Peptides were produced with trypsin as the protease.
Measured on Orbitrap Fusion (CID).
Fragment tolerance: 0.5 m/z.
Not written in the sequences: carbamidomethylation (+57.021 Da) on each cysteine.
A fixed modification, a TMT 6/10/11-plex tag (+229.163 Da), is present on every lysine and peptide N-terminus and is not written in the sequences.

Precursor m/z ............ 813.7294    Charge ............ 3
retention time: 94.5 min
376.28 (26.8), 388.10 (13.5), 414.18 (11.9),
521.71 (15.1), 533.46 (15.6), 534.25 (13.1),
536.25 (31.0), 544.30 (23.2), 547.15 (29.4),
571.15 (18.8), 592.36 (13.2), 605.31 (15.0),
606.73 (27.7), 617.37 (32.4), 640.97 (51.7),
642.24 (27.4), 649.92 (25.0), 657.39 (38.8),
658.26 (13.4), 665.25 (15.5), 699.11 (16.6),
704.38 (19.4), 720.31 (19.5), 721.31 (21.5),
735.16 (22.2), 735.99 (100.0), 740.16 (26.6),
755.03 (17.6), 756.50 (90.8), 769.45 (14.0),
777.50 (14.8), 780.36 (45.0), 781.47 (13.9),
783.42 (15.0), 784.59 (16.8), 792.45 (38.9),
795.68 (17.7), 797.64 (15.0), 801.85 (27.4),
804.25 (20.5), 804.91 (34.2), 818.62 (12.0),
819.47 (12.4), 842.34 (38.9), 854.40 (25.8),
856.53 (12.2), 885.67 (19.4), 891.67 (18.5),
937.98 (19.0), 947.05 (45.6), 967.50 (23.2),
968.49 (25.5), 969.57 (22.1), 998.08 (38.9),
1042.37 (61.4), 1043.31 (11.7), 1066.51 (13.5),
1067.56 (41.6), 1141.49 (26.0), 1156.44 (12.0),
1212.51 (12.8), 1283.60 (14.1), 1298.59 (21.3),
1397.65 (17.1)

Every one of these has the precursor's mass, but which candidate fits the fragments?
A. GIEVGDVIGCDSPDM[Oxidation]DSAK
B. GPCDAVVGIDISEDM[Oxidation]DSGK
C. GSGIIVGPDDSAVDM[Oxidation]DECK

Answer: C

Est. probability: 99%
Interpreted peaks:
- 376.28: y1+
- 521.71: y6++
- 536.25: y2+
- 544.30: b4+
- 571.15: b10++ or y7++
- 605.31: b11-H2O++
- 606.73: y8++
- 640.97: b12-H2O++
- 649.92: b12++
- 657.39: b5+
- 658.26: b5+ isotope
- 665.25: y3+
- 756.50: b6+
- 780.36: y4+
- 781.47: y4+ isotope
- 842.34: y13++
- 1042.37: y6+
- 1043.31: y6+ isotope
- 1141.49: y7+
- 1212.51: y8+
- 1298.59: b12+
- 1397.65: b13+